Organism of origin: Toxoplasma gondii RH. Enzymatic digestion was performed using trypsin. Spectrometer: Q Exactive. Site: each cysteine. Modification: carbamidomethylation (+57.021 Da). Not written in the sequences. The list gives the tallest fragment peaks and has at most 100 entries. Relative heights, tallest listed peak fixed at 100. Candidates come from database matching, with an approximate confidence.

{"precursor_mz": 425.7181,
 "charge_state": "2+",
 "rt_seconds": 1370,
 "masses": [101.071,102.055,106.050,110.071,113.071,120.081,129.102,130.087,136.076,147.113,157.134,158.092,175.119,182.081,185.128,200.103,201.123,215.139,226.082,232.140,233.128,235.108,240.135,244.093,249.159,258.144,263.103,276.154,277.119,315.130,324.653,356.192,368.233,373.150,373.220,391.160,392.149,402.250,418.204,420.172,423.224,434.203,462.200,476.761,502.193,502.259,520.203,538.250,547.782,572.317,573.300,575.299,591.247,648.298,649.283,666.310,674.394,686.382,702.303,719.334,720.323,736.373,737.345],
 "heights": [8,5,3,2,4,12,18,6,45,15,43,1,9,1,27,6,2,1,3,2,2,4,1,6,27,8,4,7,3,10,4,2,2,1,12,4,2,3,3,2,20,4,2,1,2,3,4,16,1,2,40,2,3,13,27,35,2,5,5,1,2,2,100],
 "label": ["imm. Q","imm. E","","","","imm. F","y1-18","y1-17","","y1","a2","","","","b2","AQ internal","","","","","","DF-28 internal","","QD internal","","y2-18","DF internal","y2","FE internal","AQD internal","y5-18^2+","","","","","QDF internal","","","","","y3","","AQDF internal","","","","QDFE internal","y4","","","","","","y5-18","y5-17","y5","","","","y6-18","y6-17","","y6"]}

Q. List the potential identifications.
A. IAQDFEK, 99%

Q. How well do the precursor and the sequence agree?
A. -1.9 ppm, based on a calculated m/z of 425.7189.